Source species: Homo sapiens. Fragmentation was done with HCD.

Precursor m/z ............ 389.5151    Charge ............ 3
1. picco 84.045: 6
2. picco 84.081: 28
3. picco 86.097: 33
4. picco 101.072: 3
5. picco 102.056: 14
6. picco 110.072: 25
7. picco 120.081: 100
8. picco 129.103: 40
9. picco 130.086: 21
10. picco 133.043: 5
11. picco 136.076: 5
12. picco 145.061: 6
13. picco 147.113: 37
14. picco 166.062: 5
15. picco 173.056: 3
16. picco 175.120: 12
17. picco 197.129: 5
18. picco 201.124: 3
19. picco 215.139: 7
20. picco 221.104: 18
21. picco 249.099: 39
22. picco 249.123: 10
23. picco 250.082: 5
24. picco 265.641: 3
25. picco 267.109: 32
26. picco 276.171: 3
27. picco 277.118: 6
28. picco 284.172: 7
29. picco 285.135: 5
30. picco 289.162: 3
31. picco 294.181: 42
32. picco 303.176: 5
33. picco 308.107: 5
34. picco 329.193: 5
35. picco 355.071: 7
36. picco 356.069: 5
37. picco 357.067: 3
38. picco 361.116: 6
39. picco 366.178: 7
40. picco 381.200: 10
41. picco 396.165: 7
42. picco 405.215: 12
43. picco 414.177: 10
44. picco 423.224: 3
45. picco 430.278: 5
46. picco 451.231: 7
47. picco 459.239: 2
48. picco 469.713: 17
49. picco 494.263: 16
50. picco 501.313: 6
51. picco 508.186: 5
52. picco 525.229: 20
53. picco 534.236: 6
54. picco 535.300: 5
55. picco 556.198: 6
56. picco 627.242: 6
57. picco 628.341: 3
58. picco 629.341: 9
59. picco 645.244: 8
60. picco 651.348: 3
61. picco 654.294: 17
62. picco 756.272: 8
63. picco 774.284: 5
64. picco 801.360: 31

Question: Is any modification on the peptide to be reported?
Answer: Affirmative: carbamidomethylation on C5.

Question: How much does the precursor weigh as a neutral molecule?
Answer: M = (m/z − 1.00728) × 3 = 1165.523 Da.

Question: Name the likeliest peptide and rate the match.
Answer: VEHFC(cam)AEFK
Est. probability: 99%

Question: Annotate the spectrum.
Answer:
120.081	imm(F)
294.181	y2
129.103	y1-H2O
249.099	internal-EH-H2O
147.113	y1
267.109	internal-EH
801.360	y6
84.081	imm(K-NH3)
110.072	imm(H)
130.086	y1-NH3
525.229	y8-H2O^2
469.713	y7^2
654.294	y5
494.263	y4
102.056	imm(E)
405.215	y3-H2O
249.123	internal-EF-CO
414.177	internal-EHF
366.178	b3
396.165	internal-EHF-H2O
534.236	y8^2
277.118	internal-EF
361.116	internal-C(cam)AE
84.045	imm(E-H2O)
508.186	internal-FC(cam)AE
133.043	imm(C(cam))
285.135	internal-HF
308.107	internal-FC(cam)
276.171	y2-H2O
423.224	y3
201.124	a2

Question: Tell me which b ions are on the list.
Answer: b3.